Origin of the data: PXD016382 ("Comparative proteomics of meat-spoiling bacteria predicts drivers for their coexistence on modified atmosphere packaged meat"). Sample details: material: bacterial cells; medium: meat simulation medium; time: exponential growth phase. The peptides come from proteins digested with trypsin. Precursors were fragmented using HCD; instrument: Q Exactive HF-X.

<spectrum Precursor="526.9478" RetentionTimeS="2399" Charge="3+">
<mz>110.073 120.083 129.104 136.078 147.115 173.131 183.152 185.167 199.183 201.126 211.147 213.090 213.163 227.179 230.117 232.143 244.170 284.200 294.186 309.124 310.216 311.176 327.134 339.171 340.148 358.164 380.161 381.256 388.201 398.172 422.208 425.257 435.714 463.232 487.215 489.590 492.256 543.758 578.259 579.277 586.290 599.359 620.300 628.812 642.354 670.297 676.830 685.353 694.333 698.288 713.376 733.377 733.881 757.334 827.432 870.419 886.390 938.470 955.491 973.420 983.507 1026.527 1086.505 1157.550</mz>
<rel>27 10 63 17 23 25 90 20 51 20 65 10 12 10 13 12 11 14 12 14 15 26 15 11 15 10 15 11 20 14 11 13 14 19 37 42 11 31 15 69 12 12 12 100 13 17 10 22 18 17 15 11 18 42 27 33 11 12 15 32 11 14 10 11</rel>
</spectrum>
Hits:
  IID[Dehydrated]GATAQNAMNHIK [long shot, 20%]
  IIDGAT[Dehydrated]AQNAMNHIK [long shot, 15%]
Positional isomers that this scan does not fully resolve.
Precursor neutral mass: 1577.822 Da
Annotated peaks, taking the likeliest candidate:
m/z 147.12: y1
m/z 642.35: y5
m/z 713.38: y6
m/z 827.43: y7
m/z 955.49: y8
m/z 1026.53: y9
m/z 676.83: y13(2+)
m/z 733.38: y14(2+)
m/z 227.18: b2
m/z 129.10: y1-H2O
m/z 938.47: y8-NH3
m/z 199.18: a2
m/z 110.07: Imm-H
m/z 733.88: y14(2+)+i